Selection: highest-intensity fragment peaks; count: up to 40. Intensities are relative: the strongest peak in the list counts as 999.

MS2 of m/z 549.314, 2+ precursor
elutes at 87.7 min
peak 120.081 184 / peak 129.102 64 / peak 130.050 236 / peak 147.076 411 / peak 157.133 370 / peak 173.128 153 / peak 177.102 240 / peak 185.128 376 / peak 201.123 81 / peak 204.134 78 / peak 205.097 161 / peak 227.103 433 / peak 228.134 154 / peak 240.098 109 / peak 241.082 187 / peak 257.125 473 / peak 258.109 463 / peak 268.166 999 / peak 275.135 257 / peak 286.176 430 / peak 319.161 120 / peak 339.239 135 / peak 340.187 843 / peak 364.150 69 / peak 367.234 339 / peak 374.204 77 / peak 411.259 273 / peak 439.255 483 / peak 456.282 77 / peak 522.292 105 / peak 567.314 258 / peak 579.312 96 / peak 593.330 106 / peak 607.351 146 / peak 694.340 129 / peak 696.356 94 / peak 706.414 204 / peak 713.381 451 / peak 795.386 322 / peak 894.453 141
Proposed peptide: ALTVPELVQQ (prob. 0.99)
Modifications: none | Elemental formula: C49H84N12O16 | Theoretical neutral mass: 1096.6128 Da | Matched intensity: 77% | Backbone bonds with an ion: 6 of 9 | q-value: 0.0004 | Source protein: Tubulin beta chain (g.28965, A0A1B6FQ04) | Observed mass: 1096.613 Da | Cleavage: one end was not made by the enzyme | Stretches of unproven order: A1-L2, P5-L7
Peak annotations: 147.08 -> y_1 | 275.14 -> y_2 | 374.20 -> y_3 | 713.38 -> y_6 | 185.13 -> b_2 | 286.18 -> b_3 | 130.05 -> y_1-NH3 | 257.13 -> y_2-H2O | 258.11 -> y_2-NH3 | 696.36 -> y_6-NH3 | 268.17 -> b_3-H2O | 367.23 -> b_4-H2O | 593.33 -> b_6-H2O | 706.41 -> b_7-H2O | 157.13 -> a_2 | 173.13 -> int(TV-CO) | 201.12 -> int(TV) | 227.10 -> int(PE) | 228.13 -> int(VQ) | 340.19 -> int(PEL) | 411.26 -> int(LTVP) | 439.26 -> int(VPEL) | 567.31 -> int(PELVQ)

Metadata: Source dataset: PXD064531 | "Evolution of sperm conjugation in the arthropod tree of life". Conditions of this sample: organism: Cuerna striata; material: spermatostyles (pooled from several males); extract: SDS-PAGE gel slice, in-gel tryptic digest; fraction: gel slice 3. enzyme=trypsin. The mass spectrometer was Orbitrap Fusion Lumos.